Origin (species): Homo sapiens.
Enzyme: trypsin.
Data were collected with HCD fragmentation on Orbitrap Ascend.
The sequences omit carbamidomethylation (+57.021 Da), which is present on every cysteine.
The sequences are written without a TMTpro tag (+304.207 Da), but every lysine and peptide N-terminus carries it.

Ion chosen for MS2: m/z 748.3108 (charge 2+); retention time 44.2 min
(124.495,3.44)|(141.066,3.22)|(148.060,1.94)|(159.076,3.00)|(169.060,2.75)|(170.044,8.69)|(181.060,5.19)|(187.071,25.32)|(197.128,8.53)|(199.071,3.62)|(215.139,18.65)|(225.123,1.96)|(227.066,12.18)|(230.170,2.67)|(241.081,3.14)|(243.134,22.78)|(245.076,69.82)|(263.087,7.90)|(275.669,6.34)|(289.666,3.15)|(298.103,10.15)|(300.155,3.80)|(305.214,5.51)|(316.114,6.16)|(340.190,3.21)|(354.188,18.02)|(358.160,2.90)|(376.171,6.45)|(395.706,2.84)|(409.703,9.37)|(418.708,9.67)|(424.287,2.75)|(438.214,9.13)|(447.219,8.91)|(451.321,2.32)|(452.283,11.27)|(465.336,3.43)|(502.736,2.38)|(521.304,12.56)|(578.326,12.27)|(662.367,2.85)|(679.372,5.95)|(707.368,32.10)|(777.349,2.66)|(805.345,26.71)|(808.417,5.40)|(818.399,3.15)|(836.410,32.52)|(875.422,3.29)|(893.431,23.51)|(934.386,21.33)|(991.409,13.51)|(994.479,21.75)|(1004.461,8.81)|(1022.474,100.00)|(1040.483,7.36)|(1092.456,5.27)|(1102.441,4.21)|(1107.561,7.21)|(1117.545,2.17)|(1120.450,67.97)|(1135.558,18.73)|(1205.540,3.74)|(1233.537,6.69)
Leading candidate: FS[Phospho]GEEGEIED
Probability: 99%
Modifications: phosphorylation on S2 | Formula: C54[13C]7H92N11[15N]2O28P | Calculated mass: 1494.6088 Da | Precursor mass error: -1.2 ppm | Matched intensity: 75% | Source protein: Thyroid hormone receptor-associated protein 3 (THRAP3, Q9Y2W1) | Taxon: Homo sapiens
Labelled peaks: 1022.474 [b7-H3PO4] | 245.076 [y2-H2O] | 1120.450 [b7] | 836.410 [b5-H3PO4] | 707.368 [b4-H3PO4] | 805.345 [b4] | 187.071 [int. GE] | 893.431 [b6-H3PO4] | 243.134 [int. EI] | 934.386 [b5] | 1135.558 [b8-H3PO4] | 215.139 [int. EI-CO] | 991.409 [b6] | 521.304 [b2-H3PO4] | 578.326 [b3-H3PO4] | 452.283 [b1] | 298.103 [int. GEE-H2O] | 263.087 [y2] | 1233.537 [b8] | 376.171 [y3] | 316.114 [int. GEE] | 305.214 [intact tag] | 1092.456 [a7] | 1102.441 [b7-H2O] | 300.155 [int. GEI] | 1205.540 [a8] | 159.076 [int. GE-CO] | 358.160 [y3-H2O] | 424.287 [a1] | 169.060 [int. GE-H2O] | 777.349 [a4] | 225.123 [int. EI-H2O]